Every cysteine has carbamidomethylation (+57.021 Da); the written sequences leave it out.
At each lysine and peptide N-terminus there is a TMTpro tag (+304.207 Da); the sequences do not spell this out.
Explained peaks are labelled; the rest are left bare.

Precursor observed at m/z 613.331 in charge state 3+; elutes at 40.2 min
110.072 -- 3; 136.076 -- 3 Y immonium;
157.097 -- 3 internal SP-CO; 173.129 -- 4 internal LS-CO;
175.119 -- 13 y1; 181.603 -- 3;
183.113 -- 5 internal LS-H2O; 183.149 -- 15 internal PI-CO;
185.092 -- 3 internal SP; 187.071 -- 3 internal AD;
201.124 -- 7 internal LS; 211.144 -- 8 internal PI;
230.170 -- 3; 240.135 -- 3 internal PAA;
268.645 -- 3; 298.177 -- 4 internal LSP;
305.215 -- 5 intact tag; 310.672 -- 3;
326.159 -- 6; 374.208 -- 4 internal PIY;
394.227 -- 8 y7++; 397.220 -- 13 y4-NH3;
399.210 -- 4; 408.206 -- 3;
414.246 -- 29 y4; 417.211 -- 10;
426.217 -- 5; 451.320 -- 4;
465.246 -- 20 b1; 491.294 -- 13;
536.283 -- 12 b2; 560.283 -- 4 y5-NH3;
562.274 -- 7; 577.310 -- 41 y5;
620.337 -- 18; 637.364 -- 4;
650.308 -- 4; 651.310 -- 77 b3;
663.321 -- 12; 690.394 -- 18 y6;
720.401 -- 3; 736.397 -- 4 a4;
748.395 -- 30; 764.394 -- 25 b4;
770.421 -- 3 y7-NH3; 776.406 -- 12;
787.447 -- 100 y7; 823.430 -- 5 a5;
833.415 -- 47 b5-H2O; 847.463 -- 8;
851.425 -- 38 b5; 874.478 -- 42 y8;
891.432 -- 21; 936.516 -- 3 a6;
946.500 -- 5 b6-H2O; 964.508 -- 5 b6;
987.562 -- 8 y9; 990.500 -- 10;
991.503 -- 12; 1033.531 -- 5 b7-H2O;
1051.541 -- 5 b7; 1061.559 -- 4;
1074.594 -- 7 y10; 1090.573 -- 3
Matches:
  CADLSLSPIYPAAR 0.99
Theoretical neutral mass: 1836.9729 Da | Intensity explained: 75% | Bond coverage: 11 of 13 | Species: Mus musculus
Likely co-fragmented peptide: WEQVVDLTYSHR, charge 3, m/z 612.99; its peaks: y3 399.21, y4 562.27, b2 620.34, y5 663.32, b3 748.40, y6 776.41, b4 847.46, y7 891.43, y8 990.50, b6 1061.56

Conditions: This one is from Mus musculus. Recorded for this sample: multiplex: pooled TMTpro-16plex channels of mixed experimental conditions. Digestion enzyme: trypsin. The fragmentation method was HCD, and the measurements were made on Orbitrap Eclipse.